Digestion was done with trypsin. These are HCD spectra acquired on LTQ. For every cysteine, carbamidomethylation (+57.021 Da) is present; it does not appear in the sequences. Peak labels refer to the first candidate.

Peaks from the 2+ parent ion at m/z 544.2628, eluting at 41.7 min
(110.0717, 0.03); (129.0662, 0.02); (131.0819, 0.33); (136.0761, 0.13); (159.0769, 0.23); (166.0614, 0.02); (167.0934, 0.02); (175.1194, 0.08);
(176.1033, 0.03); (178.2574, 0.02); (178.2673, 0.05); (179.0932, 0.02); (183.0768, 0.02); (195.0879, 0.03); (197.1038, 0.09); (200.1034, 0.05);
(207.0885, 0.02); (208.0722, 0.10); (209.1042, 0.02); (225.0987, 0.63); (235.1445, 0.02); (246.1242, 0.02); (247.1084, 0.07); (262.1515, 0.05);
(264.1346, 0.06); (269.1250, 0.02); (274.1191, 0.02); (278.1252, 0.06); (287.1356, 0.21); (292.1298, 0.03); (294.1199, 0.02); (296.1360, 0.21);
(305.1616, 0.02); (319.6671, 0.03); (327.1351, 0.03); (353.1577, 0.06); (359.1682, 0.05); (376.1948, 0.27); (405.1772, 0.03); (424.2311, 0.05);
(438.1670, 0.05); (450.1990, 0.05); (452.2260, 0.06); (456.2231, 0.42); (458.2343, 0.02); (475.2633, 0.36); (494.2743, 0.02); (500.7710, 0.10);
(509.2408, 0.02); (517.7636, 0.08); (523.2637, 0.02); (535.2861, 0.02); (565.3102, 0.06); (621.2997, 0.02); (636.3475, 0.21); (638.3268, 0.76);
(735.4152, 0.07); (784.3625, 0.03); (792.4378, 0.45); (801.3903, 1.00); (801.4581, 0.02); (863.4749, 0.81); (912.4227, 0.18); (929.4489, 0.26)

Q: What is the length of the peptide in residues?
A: Residues: 9.

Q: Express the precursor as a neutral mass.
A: Result 1086.511 Da; calc: (m/z − 1.00728) × 2.

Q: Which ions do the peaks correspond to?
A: 175.1194 (y1 +R), 262.1515 (y2 +S), 376.1948 (y3 +N), 475.2633 (y4 +V), 638.3268 (y5 +Y), 319.6671 (y5²⁺), 801.3903 (y6 +Y), 929.4489 (y7 +Q), 159.0769 (b2 +SA), 287.1356 (b3 +Q), 450.1990 (b4 +Y), 359.1682 (y3-NH3), 458.2343 (y4-NH3), 621.2997 (y5-NH3), 784.3625 (y6-NH3), 912.4227 (y7-NH3), 456.2231 (y7-H2O²⁺), 269.1250 (b3-H2O), 131.0819 (a2), 200.1034 (int(AQ)), 264.1346 (int(QY-CO)), 292.1298 (int(QY)), 327.1351 (int(YY)), 136.0761 (imm Y)

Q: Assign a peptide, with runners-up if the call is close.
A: SAQYYVNSR [99%]
Looks chimeric with: SHAGVAATAFR/2 at m/z 544.29, with 225.0987 (b2), 296.1360 (b3), 353.1577 (b4), 452.2260 (b5), 494.2743 (y4), 523.2637 (b6), 565.3102 (y5), 636.3475 (y6), 735.4152 (y7), 792.4378 (y8), 863.4749 (y9)